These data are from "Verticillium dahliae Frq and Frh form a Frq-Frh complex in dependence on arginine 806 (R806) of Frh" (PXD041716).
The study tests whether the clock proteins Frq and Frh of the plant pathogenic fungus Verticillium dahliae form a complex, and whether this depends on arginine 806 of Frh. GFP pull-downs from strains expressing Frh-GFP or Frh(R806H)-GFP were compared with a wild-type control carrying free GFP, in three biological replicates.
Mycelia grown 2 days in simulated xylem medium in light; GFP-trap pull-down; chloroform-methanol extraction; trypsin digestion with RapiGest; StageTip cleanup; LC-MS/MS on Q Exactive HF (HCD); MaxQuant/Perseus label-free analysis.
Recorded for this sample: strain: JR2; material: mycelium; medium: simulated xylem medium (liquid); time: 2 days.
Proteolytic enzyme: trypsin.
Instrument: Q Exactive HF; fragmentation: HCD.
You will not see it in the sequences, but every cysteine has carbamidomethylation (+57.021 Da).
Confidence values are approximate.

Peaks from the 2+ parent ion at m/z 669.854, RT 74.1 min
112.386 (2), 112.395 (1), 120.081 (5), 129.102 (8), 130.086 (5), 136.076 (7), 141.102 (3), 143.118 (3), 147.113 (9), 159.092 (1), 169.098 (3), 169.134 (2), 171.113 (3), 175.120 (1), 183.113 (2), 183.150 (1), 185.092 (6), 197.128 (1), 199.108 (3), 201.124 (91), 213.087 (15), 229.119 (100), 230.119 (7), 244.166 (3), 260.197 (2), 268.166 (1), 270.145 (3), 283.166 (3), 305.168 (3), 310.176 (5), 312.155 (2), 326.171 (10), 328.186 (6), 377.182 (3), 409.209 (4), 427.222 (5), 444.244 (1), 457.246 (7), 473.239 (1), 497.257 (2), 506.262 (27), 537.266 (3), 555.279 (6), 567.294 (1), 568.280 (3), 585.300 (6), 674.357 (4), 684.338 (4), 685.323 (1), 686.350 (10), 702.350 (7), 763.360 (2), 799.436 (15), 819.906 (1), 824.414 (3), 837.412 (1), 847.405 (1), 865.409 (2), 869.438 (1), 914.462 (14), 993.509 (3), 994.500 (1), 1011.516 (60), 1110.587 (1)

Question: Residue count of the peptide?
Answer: Its length is 11 residues.

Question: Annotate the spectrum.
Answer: 120.081 F immonium, 129.102 y1-H2O, 130.086 y1-NH3, 136.076 Y immonium, 147.113 y1, 169.134 internal VP-CO, 185.092 internal PD-CO, 197.128 internal VP, 201.124 a2, 213.087 internal PD, 229.119 b2, 310.176 y2, 312.155 internal VPD, 326.171 internal PDL, 328.186 b3, 377.182 internal TQF, 427.222 internal PDLT, 457.246 y3, 497.257 y8-H2O^2, 506.262 y8^2, 555.279 internal PDLTQ, 567.294 y4-H2O, 568.280 y4-NH3, 585.300 y4, 686.350 y5, 702.350 internal PDLTQF, 799.436 y6, 914.462 y7, 993.509 y8-H2O, 1011.516 y8, 1110.587 y9

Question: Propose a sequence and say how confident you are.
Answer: DLVPDLTQFYK
Estimated confidence: firm

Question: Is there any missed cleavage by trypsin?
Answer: The peptide contains none.